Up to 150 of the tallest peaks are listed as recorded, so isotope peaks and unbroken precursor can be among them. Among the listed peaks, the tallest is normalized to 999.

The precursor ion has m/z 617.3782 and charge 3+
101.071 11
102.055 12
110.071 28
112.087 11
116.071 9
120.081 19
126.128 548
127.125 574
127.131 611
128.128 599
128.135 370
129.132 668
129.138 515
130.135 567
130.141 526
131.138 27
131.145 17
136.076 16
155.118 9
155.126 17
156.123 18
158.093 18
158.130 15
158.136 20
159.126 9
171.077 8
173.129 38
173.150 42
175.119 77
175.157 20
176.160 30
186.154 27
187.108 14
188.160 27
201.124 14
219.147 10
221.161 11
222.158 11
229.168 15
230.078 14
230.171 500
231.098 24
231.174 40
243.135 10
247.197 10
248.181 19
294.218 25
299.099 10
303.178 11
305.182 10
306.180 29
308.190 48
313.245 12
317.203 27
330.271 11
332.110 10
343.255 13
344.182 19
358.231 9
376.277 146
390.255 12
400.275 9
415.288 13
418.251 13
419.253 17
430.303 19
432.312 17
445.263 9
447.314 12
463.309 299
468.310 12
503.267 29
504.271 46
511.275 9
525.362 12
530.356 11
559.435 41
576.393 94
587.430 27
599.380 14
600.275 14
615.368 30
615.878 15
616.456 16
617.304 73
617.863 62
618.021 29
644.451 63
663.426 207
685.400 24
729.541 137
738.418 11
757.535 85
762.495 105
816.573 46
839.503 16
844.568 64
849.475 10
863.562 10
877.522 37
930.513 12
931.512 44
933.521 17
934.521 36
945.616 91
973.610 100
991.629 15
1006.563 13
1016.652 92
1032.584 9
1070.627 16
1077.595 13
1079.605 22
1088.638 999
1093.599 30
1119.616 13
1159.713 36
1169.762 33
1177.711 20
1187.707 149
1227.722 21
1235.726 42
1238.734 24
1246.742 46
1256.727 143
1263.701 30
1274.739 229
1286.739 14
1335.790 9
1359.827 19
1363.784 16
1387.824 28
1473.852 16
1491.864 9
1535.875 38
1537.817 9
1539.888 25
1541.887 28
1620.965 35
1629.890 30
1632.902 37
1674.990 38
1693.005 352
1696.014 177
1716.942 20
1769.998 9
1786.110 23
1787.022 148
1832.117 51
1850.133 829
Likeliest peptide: [TMT6plex]-K[TMT6plex]GLSEDVSISK[TMT6plex] (prob. 99%)
PTMs: a TMT 6/10/11-plex tag on the N-terminus, a TMT 6/10/11-plex tag on K1 and a TMT 6/10/11-plex tag on K11; Formula: C73[13C]12H147N16[15N]3O25; Calculated mass: 1849.1129 Da; Mass error: -0.1 ppm; Share of listed intensity explained: 78%; Measured neutral mass: 1849.113 Da; Order not fixed by the main ion series: none
What each peak is: {"102.055": "imm(E)", "126.128": "tag reporter", "127.125": "tag reporter", "127.131": "tag reporter", "128.128": "tag reporter", "128.135": "tag reporter", "129.132": "tag reporter", "129.138": "tag reporter", "130.135": "tag reporter", "130.141": "tag reporter", "131.138": "tag reporter", "131.145": "tag reporter", "173.129": "internal LS-CO", "187.108": "internal VS", "201.124": "internal LS", "230.171": "whole tag", "231.174": "whole tag M+1", "294.218": "b(1)++", "332.110": "internal SED", "376.277": "y(1)+", "463.309": "y(2)+", "559.435": "a(1)+", "576.393": "y(3)+", "587.430": "b(1)+", "644.451": "b(2)+", "663.426": "y(4)+", "729.541": "a(3)+", "757.535": "b(3)+", "762.495": "y(5)+", "816.573": "a(4)+", "844.568": "b(4)+", "877.522": "y(6)+", "945.616": "a(5)+", "973.610": "b(5)+", "1006.563": "y(7)+", "1070.627": "b(6)-H2O+", "1088.638": "b(6)+", "1093.599": "y(8)+", "1159.713": "a(7)+", "1187.707": "b(7)+", "1246.742": "a(8)+", "1256.727": "b(8)-H2O+", "1263.701": "y(10)+", "1274.739": "b(8)+", "1359.827": "a(9)+", "1387.824": "b(9)+", "1850.133": "p+"}

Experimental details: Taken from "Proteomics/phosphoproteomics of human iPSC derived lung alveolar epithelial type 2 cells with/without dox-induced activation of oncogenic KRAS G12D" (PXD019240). The sample was obtained from Homo sapiens. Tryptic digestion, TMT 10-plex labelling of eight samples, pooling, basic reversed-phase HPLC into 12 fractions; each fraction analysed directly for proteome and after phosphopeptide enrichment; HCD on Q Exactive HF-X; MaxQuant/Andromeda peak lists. Conditions of this sample: strain: iPSC line with NKX2-1 GFP and SFTPC tdTomato reporters; material: iPSC-derived alveolar epithelial type 2 cells; genotype: doxycycline-inducible KRAS G12D in AAVS1; extract: whole proteome; tmt mix: doxycycline vs vehicle. The digestion used trypsin. MS/MS acquired on Q Exactive HF-X. Processing: isotope clusters collapsed and converted to charge 1; other peaks left as measured.